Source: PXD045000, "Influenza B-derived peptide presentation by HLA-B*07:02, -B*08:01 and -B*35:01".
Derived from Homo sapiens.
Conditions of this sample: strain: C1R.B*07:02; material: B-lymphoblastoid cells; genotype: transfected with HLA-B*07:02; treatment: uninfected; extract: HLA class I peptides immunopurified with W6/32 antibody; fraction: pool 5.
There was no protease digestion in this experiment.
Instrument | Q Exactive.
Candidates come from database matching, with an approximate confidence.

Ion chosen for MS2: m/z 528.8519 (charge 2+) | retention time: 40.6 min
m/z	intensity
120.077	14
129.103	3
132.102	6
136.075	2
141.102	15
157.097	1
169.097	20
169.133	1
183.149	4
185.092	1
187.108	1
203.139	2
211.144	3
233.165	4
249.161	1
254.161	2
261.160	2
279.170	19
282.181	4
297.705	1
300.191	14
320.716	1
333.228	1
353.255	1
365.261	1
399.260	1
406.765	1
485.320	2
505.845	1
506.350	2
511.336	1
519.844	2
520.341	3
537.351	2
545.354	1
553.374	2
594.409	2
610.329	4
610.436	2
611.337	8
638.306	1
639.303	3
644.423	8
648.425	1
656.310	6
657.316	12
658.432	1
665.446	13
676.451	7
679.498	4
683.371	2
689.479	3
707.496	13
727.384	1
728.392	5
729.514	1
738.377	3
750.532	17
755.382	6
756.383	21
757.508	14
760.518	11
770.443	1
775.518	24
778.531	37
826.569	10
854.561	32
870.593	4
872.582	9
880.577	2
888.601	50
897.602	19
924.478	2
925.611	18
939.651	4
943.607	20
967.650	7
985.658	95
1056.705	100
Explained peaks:
132.102	y1 +L
279.170	y2 +F
676.451	y5 +RKI
775.518	y6 +V
888.601	y7 +L
985.658	y8 +P
169.097	b2 +AP
282.181	b3 +L
537.351	b5 +VR
665.446	b6 +K
333.228	b6^2+
778.531	b7 +I
261.160	y2-H2O
648.425	b6-NH3
760.518	b7-H2O
141.102	a2
750.532	a7
519.844	p-H2O^2+
183.149	internal PL-CO
211.144	internal PL
545.354	internal RKIF
594.409	internal PLVRK
707.496	internal PLVRKI
Potential peptides: {"APLVRKIFL": "confident"}
PTMs: none
Elemental formula: C52H89N13O10
Calculated mass: 1055.6855 Da
Share of listed intensity explained: 47%
Bond coverage: 8 of 8
Protein: Neuronal acetylcholine receptor subunit alpha-5 (CHRNA5, P30532)
Protein's organism: Homo sapiens
Measured neutral mass: 1055.689 Da